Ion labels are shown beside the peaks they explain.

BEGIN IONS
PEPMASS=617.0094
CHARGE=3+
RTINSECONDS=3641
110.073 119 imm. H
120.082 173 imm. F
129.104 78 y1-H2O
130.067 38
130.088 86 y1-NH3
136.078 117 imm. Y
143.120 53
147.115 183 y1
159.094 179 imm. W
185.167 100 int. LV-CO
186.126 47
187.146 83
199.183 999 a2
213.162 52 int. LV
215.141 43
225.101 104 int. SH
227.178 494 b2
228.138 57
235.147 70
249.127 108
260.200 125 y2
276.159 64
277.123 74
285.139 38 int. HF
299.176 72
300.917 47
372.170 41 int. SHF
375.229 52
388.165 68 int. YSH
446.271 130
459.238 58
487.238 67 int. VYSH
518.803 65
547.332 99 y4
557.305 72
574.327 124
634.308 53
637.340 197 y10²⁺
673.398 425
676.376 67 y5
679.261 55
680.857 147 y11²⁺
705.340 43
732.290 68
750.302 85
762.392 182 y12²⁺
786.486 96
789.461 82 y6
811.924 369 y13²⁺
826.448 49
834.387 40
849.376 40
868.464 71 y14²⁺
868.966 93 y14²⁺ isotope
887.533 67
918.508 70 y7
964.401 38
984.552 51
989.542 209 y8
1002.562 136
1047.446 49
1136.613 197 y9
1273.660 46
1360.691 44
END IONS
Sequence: LLVYSHFAELETWLK
Estimated probability: 0.99
PTMs: none
Formula: C90H133N19O23
Theoretical neutral mass: 1847.9822 Da
Precursor error: +13.1 ppm
Intensity explained: 65%
Bonds covered: 13 of 14
From protein: Single-stranded-DNA-specific exonuclease RecJ (recJ, A0AAW9JRD0)
Residues: 755-769
Measured neutral mass: 1848.006 Da
Residues the ladder does not order: T12-W13

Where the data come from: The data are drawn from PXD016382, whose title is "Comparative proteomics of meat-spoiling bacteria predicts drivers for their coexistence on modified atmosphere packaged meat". Proteolytic enzyme: trypsin. The spectra come from Q Exactive HF-X, and fragmentation was by HCD.